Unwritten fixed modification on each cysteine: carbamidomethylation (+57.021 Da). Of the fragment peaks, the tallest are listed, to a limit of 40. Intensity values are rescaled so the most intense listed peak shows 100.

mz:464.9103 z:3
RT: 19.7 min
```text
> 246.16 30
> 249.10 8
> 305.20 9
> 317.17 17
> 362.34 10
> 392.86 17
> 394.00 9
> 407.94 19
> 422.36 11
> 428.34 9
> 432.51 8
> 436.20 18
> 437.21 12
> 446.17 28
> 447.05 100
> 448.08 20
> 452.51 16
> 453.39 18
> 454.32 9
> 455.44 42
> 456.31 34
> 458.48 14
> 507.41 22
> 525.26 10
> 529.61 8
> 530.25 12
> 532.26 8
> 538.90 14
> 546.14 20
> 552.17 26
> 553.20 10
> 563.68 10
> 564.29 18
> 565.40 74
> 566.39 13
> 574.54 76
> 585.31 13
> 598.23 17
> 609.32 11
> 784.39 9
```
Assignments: y2 at 246.16; y3 at 317.17; b7^2 at 392.86; y4 at 446.17; b9^2 at 538.90; b10-H2O^2 at 565.40; b10^2 at 574.54; b5 at 598.23; y5 at 609.32; b7 at 784.39
Match: KLVEQADYEAAR, firm, 99%
Modifications: none
Chemical formula: C60H97N17O21
Precursor error: +3.3 ppm
Protein match: Uncharacterized protein (CHLRE_06g308850v5, A0A2K3DRI2)
Location: 102-113
Taxon: Chlamydomonas reinhardtii
Residues whose order the peaks leave open: K1-Q5, A6-D7, A11-R12

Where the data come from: The sample analysed here came from Chlamydomonas reinhardtii. Sample conditions: run type: fraction series; material: whole cells; fraction: 50. The proteins were cleaved with trypsin. Fragmentation was carried out by CID. Fragment tolerance: 0.5 m/z.